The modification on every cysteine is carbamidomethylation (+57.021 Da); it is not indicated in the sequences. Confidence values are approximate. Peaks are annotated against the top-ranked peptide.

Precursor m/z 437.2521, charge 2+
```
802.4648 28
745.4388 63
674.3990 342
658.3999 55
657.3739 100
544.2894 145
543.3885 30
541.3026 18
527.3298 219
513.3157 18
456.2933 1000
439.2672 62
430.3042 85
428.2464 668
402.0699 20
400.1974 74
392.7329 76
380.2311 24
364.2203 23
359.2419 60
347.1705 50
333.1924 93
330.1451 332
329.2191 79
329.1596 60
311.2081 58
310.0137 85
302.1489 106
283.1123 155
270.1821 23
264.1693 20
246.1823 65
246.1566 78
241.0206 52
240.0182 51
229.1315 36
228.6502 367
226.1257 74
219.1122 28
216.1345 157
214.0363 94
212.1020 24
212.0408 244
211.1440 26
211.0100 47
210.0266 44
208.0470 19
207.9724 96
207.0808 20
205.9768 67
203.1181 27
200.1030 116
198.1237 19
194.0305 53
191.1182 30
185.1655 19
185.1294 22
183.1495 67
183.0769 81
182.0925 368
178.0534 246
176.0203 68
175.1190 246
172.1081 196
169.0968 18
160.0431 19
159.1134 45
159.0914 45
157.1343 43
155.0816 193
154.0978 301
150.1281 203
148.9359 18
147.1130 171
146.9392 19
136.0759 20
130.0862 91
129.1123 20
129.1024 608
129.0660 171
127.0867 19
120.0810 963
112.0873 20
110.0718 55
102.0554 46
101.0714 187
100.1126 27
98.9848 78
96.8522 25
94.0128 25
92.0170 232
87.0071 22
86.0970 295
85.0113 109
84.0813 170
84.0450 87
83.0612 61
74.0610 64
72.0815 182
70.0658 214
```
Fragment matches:
- 70.0658: immonium P
- 84.0450: immonium Q-NH3
- 86.0970: immonium L/I
- 101.0714: a1
- 112.0873: immonium R-NH3
- 120.0810: immonium F
- 129.1123: immonium R
- 157.1343: internal IA-CO
- 169.0968: internal AP
- 172.1081: a2
- 175.1190: y1
- 182.0925: b2-H2O
- 183.0769: b2-NH3
- 183.1495: internal PI-CO
- 185.1294: internal IA
- 191.1182: internal AF-CO
- 200.1030: b2
- 211.1440: internal PI
- 219.1122: internal AF
- 228.6502: y4++
- 229.1315: y2-NH3
- 246.1566: y2
- 264.1693: y5++
- 329.1596: b3-H2O
- 330.1451: b3-NH3
- 347.1705: b3
- 359.2419: y3
- 400.1974: b4-H2O
- 428.2464: prec-H2O++
- 439.2672: y4-NH3
- 456.2933: y4
- 527.3298: y5
- 657.3739: y6-NH3
- 674.3990: y6
- 745.4388: y7
Leading candidate: QAFAPIAR
Assignment confidence: 99%
Modifications: none
Monoisotopic mass: 872.4868 Da
Precursor mass error: +3.2 ppm
Intensity explained: 54%
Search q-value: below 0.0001
Protein: Formyltetrahydrofolate deformylase (purU1, Q9HW87)
Residues: 65-72
Species: Pseudomonas aeruginosa
Residues whose order the peaks leave open: none

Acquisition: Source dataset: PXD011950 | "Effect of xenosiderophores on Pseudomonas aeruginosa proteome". Organism: Pseudomonas aeruginosa PAO1. Recorded for this sample: strain: PAO1; material: cell lysate; medium: iron-starvation medium. The enzyme used for digestion was trypsin. For these measurements the instrument was Q Exactive.